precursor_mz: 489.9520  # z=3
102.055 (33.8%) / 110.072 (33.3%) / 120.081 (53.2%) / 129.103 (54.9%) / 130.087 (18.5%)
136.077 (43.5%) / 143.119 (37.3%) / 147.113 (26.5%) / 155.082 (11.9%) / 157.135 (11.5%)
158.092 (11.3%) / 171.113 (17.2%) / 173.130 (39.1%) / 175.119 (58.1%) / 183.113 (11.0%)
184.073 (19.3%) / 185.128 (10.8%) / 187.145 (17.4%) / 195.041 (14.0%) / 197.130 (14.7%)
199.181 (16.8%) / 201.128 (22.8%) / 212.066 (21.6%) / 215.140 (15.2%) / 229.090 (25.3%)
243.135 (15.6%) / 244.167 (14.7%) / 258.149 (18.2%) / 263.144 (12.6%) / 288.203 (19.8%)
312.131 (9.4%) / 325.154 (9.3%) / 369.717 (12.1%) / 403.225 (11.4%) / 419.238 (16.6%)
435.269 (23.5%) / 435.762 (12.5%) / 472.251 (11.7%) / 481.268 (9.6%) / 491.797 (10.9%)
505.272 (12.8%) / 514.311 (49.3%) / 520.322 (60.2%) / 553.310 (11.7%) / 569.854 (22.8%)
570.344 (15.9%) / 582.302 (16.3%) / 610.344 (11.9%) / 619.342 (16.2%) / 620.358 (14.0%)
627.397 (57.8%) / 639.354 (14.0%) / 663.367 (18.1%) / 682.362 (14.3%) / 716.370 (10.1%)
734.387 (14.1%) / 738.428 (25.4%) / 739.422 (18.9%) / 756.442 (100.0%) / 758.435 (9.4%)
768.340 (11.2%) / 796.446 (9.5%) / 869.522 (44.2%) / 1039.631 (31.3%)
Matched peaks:
147.113 → y1 +K
244.167 → y2 +P
514.311 → y4 +NR
627.397 → y5 +L
756.442 → y6 +Q[Deamidated]
869.522 → y7 +I
435.269 → y7++
1039.631 → y9 +GL
520.322 → y9++
569.854 → y10++ +V
229.090 → b2 +NN
129.103 → y1-H2O
130.087 → y1-NH3
739.422 → y6-NH3
212.066 → b2-NH3
312.131 → b3-H2O
Top hit: NNTVGLIQ[Deamidated]LNRPK (confidence 99%)
Chemical formula: C63H110N20O20 | Calculated mass: 1466.8205 Da | Bonds covered: 9 of 12 | Protein match: Enoyl-CoA hydratase, mitochondrial (ECHS1, P30084) | Protein positions: 44-56 | Order taken from the database: G5-L6, N10-R11

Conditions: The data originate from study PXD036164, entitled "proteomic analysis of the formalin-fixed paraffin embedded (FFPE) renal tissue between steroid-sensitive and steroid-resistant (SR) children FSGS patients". The sample material stems from Homo sapiens. Sample details: material: kidney biopsy, formalin-fixed paraffin-embedded; clinical group: focal segmental glomerulosclerosis (children). Proteins were cut into peptides with trypsin. Tandem mass spectra were obtained on Q Exactive HF by means of HCD fragmentation.